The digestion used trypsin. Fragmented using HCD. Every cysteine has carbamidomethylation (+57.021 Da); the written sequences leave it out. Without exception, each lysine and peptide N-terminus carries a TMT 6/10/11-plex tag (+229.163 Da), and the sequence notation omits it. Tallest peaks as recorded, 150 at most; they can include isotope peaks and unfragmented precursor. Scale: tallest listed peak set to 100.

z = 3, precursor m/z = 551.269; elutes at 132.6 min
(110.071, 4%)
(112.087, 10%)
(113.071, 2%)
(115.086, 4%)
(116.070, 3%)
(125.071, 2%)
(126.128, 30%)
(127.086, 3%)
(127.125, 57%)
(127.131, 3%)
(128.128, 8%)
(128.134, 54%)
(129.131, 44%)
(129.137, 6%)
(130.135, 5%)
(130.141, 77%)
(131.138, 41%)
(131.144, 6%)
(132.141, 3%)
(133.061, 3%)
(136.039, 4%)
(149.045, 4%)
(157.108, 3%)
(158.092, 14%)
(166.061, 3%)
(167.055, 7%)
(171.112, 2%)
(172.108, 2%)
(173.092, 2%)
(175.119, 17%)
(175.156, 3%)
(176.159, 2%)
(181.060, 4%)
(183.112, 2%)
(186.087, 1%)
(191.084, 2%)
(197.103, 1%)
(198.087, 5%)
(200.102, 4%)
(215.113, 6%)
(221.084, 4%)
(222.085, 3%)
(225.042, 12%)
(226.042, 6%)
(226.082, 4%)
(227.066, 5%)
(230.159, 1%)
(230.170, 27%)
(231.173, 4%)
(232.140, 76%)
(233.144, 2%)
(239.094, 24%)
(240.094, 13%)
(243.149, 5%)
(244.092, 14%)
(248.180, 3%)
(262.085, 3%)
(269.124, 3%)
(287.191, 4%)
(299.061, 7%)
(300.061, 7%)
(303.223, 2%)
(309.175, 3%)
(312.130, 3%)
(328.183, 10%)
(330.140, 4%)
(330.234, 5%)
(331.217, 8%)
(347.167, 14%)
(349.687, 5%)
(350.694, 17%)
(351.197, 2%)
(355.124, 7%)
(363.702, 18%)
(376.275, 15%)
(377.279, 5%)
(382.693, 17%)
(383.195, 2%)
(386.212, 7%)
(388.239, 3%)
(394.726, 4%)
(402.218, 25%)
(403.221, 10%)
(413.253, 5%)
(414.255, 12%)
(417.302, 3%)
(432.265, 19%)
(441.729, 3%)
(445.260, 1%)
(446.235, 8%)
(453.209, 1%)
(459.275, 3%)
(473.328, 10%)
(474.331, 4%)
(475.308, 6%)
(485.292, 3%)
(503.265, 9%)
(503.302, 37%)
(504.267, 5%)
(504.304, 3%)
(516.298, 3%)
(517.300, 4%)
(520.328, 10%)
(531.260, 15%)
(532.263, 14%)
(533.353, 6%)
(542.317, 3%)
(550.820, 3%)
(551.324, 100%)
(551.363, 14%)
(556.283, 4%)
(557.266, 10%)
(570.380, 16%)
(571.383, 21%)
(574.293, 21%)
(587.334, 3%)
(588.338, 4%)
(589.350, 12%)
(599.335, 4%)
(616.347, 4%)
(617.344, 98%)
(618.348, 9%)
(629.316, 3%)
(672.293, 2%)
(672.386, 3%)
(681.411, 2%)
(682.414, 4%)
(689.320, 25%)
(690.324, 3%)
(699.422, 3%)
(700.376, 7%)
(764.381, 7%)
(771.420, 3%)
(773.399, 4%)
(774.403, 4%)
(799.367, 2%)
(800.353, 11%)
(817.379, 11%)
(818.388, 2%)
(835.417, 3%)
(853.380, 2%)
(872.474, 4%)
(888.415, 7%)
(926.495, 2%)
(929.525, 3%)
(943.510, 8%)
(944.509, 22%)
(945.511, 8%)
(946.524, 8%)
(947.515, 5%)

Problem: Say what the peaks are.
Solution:
| m/z | ion |
|---|---|
| 175.119 | y1 +R |
| 232.140 | y2 +G |
| 347.167 | y3 +D |
| 446.235 | y4 +V |
| 574.293 | y5 +Q |
| 689.320 | y6 +D |
| 817.379 | y7 +Q |
| 888.415 | y8 +A |
| 331.217 | b1 +T |
| 432.265 | b2 +T |
| 503.302 | b3 +A |
| 617.344 | b4 +N |
| 764.381 | b5 +M[Oxidation] |
| 835.417 | b6 +A |
| 157.108 | y1-H2O |
| 158.092 | y1-NH3 |
| 215.113 | y2-NH3 |
| 330.140 | y3-NH3 |
| 556.283 | y5-H2O |
| 557.266 | y5-NH3 |
| 672.293 | y6-NH3 |
| 799.367 | y7-H2O |
| 800.353 | y7-NH3 |
| 414.255 | b2-H2O |
| 485.292 | b3-H2O |
| 599.335 | b4-H2O |
| 771.420 | b6-CH4SO |
| 303.223 | a1 |
| 475.308 | a3 |
| 589.350 | a4 |
| 172.108 | internal AQ-CO |
| 173.092 | internal TA |
| 186.087 | internal AN |
| 200.102 | internal AQ |
| 244.092 | internal QD |
| 262.085 | internal NM[Oxidation] |
| 112.087 | Imm-R-NH3 |
| 230.170 | tag ion |
| 126.128 | reporter |
| 127.125 | reporter |
| 127.131 | reporter |
| 128.128 | reporter |
| 128.134 | reporter |
| 129.131 | reporter |
| 129.137 | reporter |
| 130.135 | reporter |
| 130.141 | reporter |
| 131.138 | reporter |
| 131.144 | reporter |
| 132.141 | reporter isotope |
| 231.173 | tag ion isotope |
| 233.144 | y2 isotope |
| 504.304 | b3 isotope |
| 618.348 | b4 isotope |
| 690.324 | y6 isotope |
| 818.388 | y7 isotope |

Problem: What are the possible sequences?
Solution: TTANM[Oxidation]AQDQVDGR
P(correct): 0.99
Close rivals: none in contention

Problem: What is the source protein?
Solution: AAA+ ATPase domain-containing protein (CHLRE_16g685450v5, A0A2K3CUR8), residues 2166 to 2178.

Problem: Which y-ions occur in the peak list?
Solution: y1, y2, y3, y4, y5, y6, y7 and y8.

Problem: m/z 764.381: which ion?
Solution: At m/z 764.381 the ion is b5, which denotes the first 5 residues (TTANM), charge 1+.

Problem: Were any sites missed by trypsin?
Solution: Zero missed sites.